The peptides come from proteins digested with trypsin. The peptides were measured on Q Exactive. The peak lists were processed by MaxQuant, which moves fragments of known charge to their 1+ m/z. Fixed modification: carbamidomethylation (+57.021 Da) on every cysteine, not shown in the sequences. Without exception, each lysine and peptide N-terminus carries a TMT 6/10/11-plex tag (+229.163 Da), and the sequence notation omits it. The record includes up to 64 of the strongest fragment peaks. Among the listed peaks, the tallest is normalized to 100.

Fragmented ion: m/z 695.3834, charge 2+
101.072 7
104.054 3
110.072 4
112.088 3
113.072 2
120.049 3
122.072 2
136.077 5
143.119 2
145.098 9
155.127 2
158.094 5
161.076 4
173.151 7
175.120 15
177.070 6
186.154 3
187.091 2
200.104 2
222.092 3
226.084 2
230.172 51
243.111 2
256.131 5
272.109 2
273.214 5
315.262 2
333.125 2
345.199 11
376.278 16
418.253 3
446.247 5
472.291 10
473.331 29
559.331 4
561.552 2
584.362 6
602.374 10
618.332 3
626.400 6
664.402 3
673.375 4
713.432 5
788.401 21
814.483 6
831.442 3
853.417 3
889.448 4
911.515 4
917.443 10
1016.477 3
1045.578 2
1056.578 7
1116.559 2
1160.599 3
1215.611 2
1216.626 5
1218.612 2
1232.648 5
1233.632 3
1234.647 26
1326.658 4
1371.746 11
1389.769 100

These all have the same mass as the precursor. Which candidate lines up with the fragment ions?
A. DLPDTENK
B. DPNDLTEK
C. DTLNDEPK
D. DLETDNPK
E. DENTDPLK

C
Matching b and y ions: 3 for A, 3 for B, 11 for C, 5 for D and 3 for E.

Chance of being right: 99%
What each peak is: 230.172 (cleaved tag), 345.199 (b1), 376.278 (y1), 418.253 (a2), 446.247 (b2), 473.331 (y2), 559.331 (b3), 584.362 (y3-H2O), 602.374 (y3), 673.375 (b4), 788.401 (b5), 831.442 (y5), 889.448 (a6), 917.443 (b6), 1045.578 (y7), 1389.769 (precursor)